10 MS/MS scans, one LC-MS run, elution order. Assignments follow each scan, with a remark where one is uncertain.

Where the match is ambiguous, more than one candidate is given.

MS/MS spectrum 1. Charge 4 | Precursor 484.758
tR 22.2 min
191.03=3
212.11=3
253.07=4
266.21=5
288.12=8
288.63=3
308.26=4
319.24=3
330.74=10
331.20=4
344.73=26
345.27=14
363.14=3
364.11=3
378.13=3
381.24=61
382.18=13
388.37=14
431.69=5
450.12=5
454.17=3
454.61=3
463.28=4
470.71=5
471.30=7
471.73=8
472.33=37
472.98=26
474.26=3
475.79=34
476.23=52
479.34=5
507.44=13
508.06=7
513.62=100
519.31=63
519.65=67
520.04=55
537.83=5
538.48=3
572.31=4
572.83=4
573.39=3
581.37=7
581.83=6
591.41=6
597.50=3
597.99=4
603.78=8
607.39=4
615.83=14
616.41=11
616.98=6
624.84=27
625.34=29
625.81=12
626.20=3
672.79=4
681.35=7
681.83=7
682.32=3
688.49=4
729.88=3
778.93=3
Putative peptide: not identified

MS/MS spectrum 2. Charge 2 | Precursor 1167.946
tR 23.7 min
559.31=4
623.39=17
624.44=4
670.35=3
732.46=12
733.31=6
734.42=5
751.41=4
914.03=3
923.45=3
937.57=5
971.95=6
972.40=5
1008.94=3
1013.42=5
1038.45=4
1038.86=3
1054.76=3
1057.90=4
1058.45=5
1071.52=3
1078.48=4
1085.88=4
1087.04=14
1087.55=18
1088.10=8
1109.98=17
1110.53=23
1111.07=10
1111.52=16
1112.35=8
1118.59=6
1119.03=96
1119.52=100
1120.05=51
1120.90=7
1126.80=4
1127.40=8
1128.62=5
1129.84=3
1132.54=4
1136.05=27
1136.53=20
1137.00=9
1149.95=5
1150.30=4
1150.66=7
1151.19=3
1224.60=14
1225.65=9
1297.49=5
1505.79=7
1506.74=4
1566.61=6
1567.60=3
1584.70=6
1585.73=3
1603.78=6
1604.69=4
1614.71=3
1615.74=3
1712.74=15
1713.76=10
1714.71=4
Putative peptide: YGGDSDHPS(+79.97)DGETSVQPM(+15.99)MTK
How sure: 50%
Next best: YGGDSDHPS(+79.97)DGETSVQPMM(+15.99)TK 45%
Same sequence; the site is what is uncertain.
Fragment ions (first sequence):
y5+: 623.39
y5+ isotope: 624.44
y12++: 670.35
b7+: 732.46
b7+ isotope: 733.31
y6+: 751.41
y8+: 937.57
y17++: 971.95
b10-H3PO4+: 1013.42
y9+: 1038.45
p-H3PO4++: 1119.03
b11-H2O+: 1150.30
y11+: 1224.60
y11+ isotope: 1225.65
b12+: 1297.49
y14-H3PO4+: 1505.79
b15-H2O+: 1566.61
b15-H2O+ isotope: 1567.60
b15+: 1584.70
y14+: 1603.78
y14+ isotope: 1604.69
b16-H3PO4+: 1614.71
b16-H3PO4+ isotope: 1615.74
b16+: 1712.74
b16+ isotope: 1713.76

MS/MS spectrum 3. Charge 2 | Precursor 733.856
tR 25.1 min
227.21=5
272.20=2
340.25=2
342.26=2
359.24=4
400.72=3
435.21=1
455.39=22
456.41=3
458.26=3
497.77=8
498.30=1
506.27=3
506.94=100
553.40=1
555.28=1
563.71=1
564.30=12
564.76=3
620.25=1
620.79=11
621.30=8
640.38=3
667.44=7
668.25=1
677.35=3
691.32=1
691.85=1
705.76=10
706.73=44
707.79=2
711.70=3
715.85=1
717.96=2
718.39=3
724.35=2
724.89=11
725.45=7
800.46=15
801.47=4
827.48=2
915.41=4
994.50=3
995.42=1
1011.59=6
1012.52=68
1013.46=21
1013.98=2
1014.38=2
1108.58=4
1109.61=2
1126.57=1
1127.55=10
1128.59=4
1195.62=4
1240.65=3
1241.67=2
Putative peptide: LLIDPN(+0.98)C(+57.02)SGHSPR
How sure: 99%
Next best: none found
Calculated monoisotopic mass: 1465.6984 Da
Backbone bonds with an ion: 10 of 12
Order not shown by the fragments: G9-H10, P12-R13
Fragment ions:
b2+: 227.21
y2+: 272.20
y3-NH3+: 342.26
y3+: 359.24
y7++: 400.72
b4+: 455.39
b4+ isotope: 456.41
y8++: 458.26
y9-H2O++: 497.77
y9++: 506.94
y5+: 553.40
y10++: 564.30
y11++: 620.79
y6+: 640.38
b6+: 667.44
b6+ isotope: 668.25
y12++: 677.35
p-H2O++: 724.89
y7+: 800.46
y7+ isotope: 801.47
b7+: 827.48
y8+: 915.41
y9-H2O+: 994.50
y9+: 1012.52
y9+ isotope: 1013.46
b10+: 1108.58
y10+: 1127.55
y10+ isotope: 1128.59
b11+: 1195.62
y11+: 1240.65
y11+ isotope: 1241.67

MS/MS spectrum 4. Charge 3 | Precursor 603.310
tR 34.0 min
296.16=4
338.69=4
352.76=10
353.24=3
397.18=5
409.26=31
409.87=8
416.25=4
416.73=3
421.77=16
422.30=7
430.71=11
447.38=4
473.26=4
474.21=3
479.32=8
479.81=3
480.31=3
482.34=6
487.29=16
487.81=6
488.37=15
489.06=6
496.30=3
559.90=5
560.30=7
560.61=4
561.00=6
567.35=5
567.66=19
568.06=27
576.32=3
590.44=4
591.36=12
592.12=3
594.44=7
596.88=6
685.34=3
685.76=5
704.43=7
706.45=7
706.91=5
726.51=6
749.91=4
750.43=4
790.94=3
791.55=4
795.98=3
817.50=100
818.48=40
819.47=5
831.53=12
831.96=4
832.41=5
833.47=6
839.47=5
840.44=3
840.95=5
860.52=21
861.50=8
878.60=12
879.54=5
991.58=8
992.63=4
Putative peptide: KH(+15.99)DPPLSSIPC(+57.02)LHYK
How sure: 65%
Next best: none found
Fragment ions:
b6++: 352.76
b3+: 397.18
y6++: 409.26
b8-H2O++: 430.71
y3+: 447.38
b9-H2O++: 487.29
b9++: 496.30
y4+: 560.30
b5+: 591.36
b6+: 704.43
y12++: 706.45
b13++: 749.91
b7+: 791.55
y6+: 817.50
y6+ isotope: 818.48
b14++ or y14-H2O++: 831.53
b8-H2O+: 860.52
b8-H2O+ isotope: 861.50
b8+: 878.60
b8+ isotope: 879.54
b9+: 991.58
b9+ isotope: 992.63

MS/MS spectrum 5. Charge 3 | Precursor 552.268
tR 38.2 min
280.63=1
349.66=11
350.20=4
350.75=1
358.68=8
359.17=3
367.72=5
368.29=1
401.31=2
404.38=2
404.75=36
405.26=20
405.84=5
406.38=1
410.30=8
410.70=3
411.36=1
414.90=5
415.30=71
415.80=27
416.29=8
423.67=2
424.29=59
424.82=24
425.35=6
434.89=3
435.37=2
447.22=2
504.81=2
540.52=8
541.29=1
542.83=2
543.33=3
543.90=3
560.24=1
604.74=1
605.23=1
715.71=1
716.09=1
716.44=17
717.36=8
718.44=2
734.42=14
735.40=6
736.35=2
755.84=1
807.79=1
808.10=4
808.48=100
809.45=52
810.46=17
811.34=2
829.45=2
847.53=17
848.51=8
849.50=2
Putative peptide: HDPPLSSIPC(+47.98)LHYK
How sure: 45%
Next best: none found
Fragment ions:
b3+: 350.20
b7++: 367.72
y6++: 404.75
b8-H2O++: 415.30
b8++: 424.29
b7-H2O+: 716.44
b7-H2O+ isotope: 717.36
b7+: 734.42
b7+ isotope: 735.40
y6+: 808.48
y6+ isotope: 809.45
b8+: 847.53
b8+ isotope: 848.51

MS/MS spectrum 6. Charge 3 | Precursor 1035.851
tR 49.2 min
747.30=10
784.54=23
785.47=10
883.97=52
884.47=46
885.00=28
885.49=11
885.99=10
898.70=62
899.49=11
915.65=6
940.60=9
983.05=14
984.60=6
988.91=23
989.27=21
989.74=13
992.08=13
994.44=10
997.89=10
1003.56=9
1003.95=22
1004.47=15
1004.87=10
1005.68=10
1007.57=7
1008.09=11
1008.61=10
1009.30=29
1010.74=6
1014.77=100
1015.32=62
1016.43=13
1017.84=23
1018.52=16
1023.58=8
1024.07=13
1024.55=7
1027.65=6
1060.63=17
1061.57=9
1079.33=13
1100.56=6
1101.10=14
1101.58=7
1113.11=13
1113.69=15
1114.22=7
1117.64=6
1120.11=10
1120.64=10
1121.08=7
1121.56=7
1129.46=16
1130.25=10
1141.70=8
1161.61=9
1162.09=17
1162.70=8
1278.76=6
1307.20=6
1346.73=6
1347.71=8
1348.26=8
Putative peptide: unassigned

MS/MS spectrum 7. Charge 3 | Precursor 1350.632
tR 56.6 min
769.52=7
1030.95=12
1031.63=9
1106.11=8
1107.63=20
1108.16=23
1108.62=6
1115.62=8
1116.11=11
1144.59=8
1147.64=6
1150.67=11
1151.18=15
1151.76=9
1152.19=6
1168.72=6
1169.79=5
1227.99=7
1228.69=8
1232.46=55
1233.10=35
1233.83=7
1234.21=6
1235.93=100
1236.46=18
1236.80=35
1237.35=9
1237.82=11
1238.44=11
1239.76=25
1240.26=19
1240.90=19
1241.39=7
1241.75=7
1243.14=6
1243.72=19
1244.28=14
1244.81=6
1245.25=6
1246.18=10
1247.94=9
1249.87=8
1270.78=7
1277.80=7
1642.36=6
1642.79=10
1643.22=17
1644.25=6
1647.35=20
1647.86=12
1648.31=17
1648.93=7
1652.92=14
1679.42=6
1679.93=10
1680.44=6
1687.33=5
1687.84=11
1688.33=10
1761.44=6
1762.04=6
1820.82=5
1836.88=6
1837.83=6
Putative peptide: SAELEFPLDEPDSM(+15.99)GADP(+15.99)GPPDEKDPLGAEAAPGALGQVK
How sure: 25%
Next best: SAELEFP(+15.99)LDEPDSM(+15.99)GADPGPPDEKDPLGAEAAPGALGQVK 5%
Same sequence; the site is what is uncertain.
Fragment ions (first sequence):
y8+: 769.52
y21++: 1030.95
y23++: 1115.62
b22++ or y13-H2O+: 1150.67
y13+: 1168.72
y13+ isotope: 1169.79
y34++: 1687.33
b17+: 1820.82

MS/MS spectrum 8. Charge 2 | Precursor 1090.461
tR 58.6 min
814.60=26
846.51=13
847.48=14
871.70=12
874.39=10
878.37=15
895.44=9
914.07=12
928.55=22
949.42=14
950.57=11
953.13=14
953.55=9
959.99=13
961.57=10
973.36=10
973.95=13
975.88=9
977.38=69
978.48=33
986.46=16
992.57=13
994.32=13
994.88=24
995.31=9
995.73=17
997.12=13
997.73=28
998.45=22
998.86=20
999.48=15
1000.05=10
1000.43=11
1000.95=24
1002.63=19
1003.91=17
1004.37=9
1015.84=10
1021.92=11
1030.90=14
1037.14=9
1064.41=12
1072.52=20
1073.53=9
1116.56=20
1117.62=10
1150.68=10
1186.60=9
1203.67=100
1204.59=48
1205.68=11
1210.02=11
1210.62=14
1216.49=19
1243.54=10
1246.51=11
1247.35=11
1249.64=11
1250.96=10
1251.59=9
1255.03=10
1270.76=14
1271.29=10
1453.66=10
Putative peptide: IM(+15.99)GFDFC(+47.98)VSSTNPSEQEPK
How sure: 40%
Next best: none found
Fragment ions:
y7+: 814.60
b7+: 878.37
y8+: 928.55
a8+: 949.42
b8+: 977.38
b8+ isotope: 978.48
b9+: 1064.41
y10+: 1116.56
y10+ isotope: 1117.62
y11-NH3+: 1186.60
y11+: 1203.67
y11+ isotope: 1204.59
y13+: 1453.66

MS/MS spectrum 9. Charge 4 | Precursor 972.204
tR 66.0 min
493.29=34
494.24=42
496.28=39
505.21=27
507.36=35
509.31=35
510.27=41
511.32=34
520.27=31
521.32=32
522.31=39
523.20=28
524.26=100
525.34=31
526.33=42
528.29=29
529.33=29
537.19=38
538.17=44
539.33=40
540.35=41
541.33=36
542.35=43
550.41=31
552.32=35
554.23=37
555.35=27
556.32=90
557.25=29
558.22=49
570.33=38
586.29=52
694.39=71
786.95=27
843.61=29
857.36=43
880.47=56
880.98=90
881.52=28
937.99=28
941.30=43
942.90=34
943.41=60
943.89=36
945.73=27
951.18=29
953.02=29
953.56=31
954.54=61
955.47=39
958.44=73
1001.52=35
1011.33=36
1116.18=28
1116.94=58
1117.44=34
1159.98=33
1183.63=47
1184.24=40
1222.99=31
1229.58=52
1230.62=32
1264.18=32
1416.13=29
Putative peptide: VRP(+15.99)VYNFFEC(+57.02)ENPSEPFGASVTIDGVTYGSGTASSK
How sure: 20%
Next best: VRPVYNFFEC(+57.02)ENP(+15.99)SEPFGASVTIDGVTYGSGTASSK 10%
Same sequence; the site is what is uncertain.
Fragment ions (first sequence):
y5+: 493.29
b8++: 520.27
y11++: 529.33
y6+: 550.41
y8+: 694.39
y9+: 857.36
b15++: 942.90
y20++: 953.02
y10+: 958.44
y21++: 1001.52
y13+: 1229.58
y13+ isotope: 1230.62

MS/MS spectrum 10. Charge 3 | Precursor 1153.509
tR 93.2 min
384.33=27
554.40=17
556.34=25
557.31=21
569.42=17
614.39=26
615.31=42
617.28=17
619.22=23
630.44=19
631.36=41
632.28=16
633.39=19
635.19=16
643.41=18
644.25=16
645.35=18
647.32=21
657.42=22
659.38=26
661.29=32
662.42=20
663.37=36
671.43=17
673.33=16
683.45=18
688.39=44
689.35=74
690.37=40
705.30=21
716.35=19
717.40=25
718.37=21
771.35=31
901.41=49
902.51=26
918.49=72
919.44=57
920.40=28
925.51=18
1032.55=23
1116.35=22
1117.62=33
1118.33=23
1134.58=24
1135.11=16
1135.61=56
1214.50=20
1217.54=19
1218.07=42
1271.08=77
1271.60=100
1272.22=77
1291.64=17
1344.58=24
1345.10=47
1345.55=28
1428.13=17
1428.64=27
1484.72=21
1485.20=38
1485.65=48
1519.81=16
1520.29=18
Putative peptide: VDEEALNFPYEDDFDNDVDALLEEGLC(+57.02)AP(+15.99)K
How sure: 40%
Next best: none found
Fragment ions:
y6-H2O+: 643.41
b6+: 657.42
y6+: 661.29
b7+: 771.35
b8-NH3+ or y8-H2O+: 901.41
b8+: 918.49
y9+: 1032.55
y23++: 1344.58
b25++: 1428.13
b26++ or y26-H2O++: 1484.72

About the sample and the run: The sample analysed here came from Homo sapiens. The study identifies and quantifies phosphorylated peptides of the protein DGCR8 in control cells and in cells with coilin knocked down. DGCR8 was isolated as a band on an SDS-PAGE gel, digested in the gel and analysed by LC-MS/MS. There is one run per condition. Sample details: material: DGCR8 protein gel band; genotype: control; extract: in-gel tryptic digest. Proteolysis was carried out with trypsin. The spectra come from Orbitrap Fusion, and fragmentation was by CID. The fragment scans are low resolution (about ±0.5 m/z).